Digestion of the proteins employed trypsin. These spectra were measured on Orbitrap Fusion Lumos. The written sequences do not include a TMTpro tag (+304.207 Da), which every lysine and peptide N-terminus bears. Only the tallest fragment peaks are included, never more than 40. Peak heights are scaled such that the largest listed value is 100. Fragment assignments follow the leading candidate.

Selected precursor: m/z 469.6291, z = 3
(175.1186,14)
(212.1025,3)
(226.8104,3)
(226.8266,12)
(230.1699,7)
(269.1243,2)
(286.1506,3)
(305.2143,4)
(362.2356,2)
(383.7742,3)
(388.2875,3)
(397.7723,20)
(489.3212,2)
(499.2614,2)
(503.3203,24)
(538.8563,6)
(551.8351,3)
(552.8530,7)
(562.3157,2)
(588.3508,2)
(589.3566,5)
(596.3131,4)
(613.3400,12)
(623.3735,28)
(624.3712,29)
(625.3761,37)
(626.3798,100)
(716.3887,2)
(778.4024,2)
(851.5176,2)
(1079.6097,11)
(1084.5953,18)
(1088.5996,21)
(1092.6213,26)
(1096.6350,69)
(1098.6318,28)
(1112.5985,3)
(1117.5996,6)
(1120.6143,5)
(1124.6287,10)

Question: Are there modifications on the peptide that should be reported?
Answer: None.

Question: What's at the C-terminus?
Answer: R, arginine.

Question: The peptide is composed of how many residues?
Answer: 7 residues in total.

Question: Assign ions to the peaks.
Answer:
y(1): 175.1186
y(2)-NH3: 286.1506
tag ion: 305.2143
b(1): 362.2356
b(2)²⁺: 397.7723
y(4)-NH3: 499.2614
b(4)²⁺: 503.3203
b(5)²⁺: 552.8530
y(5)-NH3: 596.3131
y(5): 613.3400

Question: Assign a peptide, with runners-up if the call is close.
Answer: GKPNVQR (0.99)